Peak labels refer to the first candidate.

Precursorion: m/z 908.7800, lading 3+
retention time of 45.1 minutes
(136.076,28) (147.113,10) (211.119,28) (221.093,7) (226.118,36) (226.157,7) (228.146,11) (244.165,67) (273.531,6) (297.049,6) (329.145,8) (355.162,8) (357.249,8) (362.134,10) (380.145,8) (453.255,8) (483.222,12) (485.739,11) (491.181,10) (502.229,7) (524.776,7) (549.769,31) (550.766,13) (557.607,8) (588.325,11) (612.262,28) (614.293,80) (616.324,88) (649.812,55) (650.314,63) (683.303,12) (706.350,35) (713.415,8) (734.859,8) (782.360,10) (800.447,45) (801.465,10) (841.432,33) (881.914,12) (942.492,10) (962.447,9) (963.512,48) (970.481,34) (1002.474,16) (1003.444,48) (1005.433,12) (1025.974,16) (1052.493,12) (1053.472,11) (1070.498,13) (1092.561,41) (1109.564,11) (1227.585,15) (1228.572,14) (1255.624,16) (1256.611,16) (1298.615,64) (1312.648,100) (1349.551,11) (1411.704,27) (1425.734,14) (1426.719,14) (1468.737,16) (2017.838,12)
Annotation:
y11 1312.648
b5 616.324
b10^2 614.293
y2 244.165
b11 1298.615
b11^2+i 650.314
b11^2 649.812
y8 963.512
y7 800.447
y9 1092.561
int. PQ 226.118
b12^2 706.350
b8 970.481
b7 841.432
b9^2 549.769
int. PQEQE 612.262
b2-17 211.119
imm(Y) 136.076
b12 1411.704
y10 1255.624
b13 1468.737
b10 1227.585
y12 1425.734
b18^2 1070.498
int. PQEQEA 683.303
int. PQEQ 483.222
b2 228.146
a5 588.325
b8^2 485.739
y1 147.113
int. EYS-18 362.134
b16^2 962.447
b13^2 734.859
b4 453.255
int. EYS 380.145
int. PQE 355.162
y6 713.415
y3 357.249
int. QEA 329.145
int. GY 221.093
y2-18 226.157
What it could be: {"ARPQYPQEQEAIGYEYSEINIPK isolated at M+1": "90%"}
Modifications: none
Molecular formula: C122H183N31O40
Matched intensity: 80%
Bonds covered: 18 of 22
Organism: Homo sapiens
Observed mass: 2723.318 Da (M+1 peak)
Order not fixed by the main ion series: A1-R2, P3-Q4, P6-Q7, I19-N20

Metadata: The sample was taken from Homo sapiens. Peptides were generated by digestion with trypsin. Fragmentation: HCD.